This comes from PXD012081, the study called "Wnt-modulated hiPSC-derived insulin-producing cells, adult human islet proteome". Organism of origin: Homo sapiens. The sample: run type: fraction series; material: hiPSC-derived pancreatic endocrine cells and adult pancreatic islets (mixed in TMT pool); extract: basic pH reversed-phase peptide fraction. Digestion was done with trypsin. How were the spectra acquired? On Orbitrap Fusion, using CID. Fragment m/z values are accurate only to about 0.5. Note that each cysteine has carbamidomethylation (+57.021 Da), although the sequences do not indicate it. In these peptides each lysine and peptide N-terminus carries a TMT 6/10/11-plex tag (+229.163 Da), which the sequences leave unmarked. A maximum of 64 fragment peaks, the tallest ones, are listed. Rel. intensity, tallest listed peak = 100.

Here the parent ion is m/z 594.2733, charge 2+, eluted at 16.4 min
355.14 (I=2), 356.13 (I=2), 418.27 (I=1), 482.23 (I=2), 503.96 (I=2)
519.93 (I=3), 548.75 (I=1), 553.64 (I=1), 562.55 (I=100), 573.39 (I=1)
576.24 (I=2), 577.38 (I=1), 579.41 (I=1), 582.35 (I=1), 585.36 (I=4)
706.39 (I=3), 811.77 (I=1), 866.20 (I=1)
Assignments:
ion	m/z
b4	706.39
p-H2O(2+)	585.36
Peptide: EAFECM[+15.9949]R
Confidence: fairly high
Mods: oxidation on M6; Calculated monoisotopic mass: 1186.5314 Da; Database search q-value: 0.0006; Protein: Elongator complex protein 1 (ELP1, O95163); Residues: 740-746; Species: Homo sapiens; Measured neutral mass: 1186.532 Da; Order taken from the database: E1-E4, C5-R7